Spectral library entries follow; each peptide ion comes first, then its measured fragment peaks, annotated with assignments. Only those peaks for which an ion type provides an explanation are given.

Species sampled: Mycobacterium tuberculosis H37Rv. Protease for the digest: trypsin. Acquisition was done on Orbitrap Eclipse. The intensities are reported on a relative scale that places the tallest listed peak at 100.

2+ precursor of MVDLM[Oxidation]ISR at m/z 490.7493
175.1190 50 (y1)
203.1212 100 (a2)
231.1153 15 (b2)
245.1260 9 (y2-NH3)
346.1433 13 (b3)
375.2348 16 (y3)
458.7509 18 (precursor-CH4SO^2+)
571.3577 15 (y5-CH4SO)
635.3570 13 (y5)
686.3861 69 (y6-CH4SO)
750.3829 60 (y6)
785.4534 20 (y7-CH4SO)
849.4563 16 (y7)
Chance of being right: 0.95

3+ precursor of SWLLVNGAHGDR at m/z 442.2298
110.0709 12 (imm(H))
159.0914 16 (imm(W))
175.1187 42 (y1)
185.1649 29 (internal-LV-CO)
199.1802 50 (internal-LL-CO)
213.1597 9 (internal-LV)
227.1755 32 (internal-LL)
242.6169 16 (y4^2+)
246.1238 100 (a2)
274.1190 62 (b2)
278.1353 4 (y5^2+)
306.6465 12 (y6^2+)
347.1684 26 (y3)
355.1550 15 (y7-NH3^2+)
363.6680 31 (y7^2+)
387.2053 5 (b3)
404.6917 10 (y8-NH3^2+)
413.2022 19 (y8^2+)
467.2010 4 (y4-NH3)
469.7457 10 (y9^2+)
484.2268 31 (y4)
555.2653 10 (y5)
612.2867 42 (y6)
709.2997 16 (y7-NH3)
726.3289 97 (y7)
808.3691 11 (y8-NH3)
825.3967 61 (y8)
938.4805 9 (y9)
Chance of being right: 0.99

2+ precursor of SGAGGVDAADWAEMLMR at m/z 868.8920
175.1190 16 (y1)
306.1598 8 (y2)
312.1308 20 (b5-H2O)
329.1455 10 (internal-GGVD)
330.1429 13 (b5)
401.2151 22 (a6)
411.2003 12 (b6-H2O)
419.2425 10 (y3)
429.2072 8 (b6)
526.2267 7 (b7-H2O)
550.2863 13 (y4)
679.3287 14 (y5)
750.3658 30 (y6)
936.4458 52 (y7)
1051.4719 45 (y8)
1122.5087 56 (y9)
1193.5459 35 (y10)
1308.5736 100 (y11)
1407.6384 12 (y12)
1464.6613 8 (y13)
Chance of being right: 0.99

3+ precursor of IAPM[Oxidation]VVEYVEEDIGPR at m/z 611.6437
136.0753 51 (imm(Y))
157.1330 9 (a2)
175.1188 21 (y1)
272.1707 11 (y2)
329.1930 48 (y3)
344.1635 24 (internal-PM[Oxidation]V)
442.2780 47 (y4)
443.2312 16 (internal-PM[Oxidation]VV)
557.3076 26 (y5)
572.2755 19 (internal-PM[Oxidation]VVE)
627.3581 20 (b6)
686.3486 53 (y6)
735.3411 16 (internal-PM[Oxidation]VVEY)
756.3932 24 (b7)
797.3819 17 (y7-H2O)
815.3904 100 (y7)
851.4271 65 (y15-H2O^2+)
914.4620 20 (y8)
919.4566 19 (b8)
1077.5157 21 (y9)
Chance of being right: 0.99